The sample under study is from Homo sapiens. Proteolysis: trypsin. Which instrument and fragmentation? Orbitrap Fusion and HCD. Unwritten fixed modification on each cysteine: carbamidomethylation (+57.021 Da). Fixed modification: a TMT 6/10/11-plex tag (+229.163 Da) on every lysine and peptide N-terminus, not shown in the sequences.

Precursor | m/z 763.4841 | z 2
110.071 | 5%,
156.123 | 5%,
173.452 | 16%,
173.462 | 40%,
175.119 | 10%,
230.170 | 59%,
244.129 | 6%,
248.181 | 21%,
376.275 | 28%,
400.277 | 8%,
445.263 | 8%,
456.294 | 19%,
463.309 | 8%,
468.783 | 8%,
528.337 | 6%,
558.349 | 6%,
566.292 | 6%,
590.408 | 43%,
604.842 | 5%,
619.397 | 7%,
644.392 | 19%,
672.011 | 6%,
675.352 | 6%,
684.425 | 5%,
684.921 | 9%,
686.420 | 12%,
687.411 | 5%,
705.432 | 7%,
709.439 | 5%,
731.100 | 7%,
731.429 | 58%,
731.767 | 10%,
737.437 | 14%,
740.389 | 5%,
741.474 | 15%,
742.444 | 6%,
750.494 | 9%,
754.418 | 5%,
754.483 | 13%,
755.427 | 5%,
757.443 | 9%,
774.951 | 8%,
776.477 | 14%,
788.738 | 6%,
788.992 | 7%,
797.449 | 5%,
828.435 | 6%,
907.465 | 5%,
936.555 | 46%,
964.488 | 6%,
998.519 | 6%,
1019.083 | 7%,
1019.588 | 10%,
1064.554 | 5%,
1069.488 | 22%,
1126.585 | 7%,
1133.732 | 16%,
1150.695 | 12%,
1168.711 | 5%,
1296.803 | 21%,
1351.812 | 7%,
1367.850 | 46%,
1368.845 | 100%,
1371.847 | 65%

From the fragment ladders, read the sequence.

Precursor: m/z 763.4841; charge: 2+; neutral mass: 1524.954 Da.

Series: y; read from: C-terminus; start: water plus a proton (19.018):
y1 376.275: +357.257 = K(+229.16)
y3 590.408: +214.133 = a gap that could be L/I + T
y4 705.432: +115.024 = D
y5 776.477: +71.045 = A
y6 1133.732: +357.255 = K(+229.16)
The gap from the last y ion to the whole peptide (MH+) is 392.23, which corresponds to Y with the terminal +229.16

Reading the b ions from the N-terminus, with a proton (1.007) as the start:
b2 750.494: +749.487 = a gap that could be K(+229.16) + Y, after taking off the terminal +229.16
b? 936.555: +186.061 = a gap that could be W, or A + D, or E + G
b? 1150.695: +214.140 = a gap that could be L/I + T
How far from the last b ion to MH+ minus water? 357.26 = K(+229.16)

Together the steps give YKAD[gap 214.140]K, with each open stretch written as its mass.

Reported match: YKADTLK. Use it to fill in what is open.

214.140: TL, 214.132 by calculation
The whole peptide comes to 1524.948 Da, against 1524.954 measured.

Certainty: 99%
Fragment ions: y1 376.28; y3 590.41; y4 705.43; y5 776.48; y6 1133.73; b2 750.49; b4 936.56; b4++ 468.78; b6 1150.70; b5-H2O 1019.59; prec-H2O++ 754.48; intact tag 230.17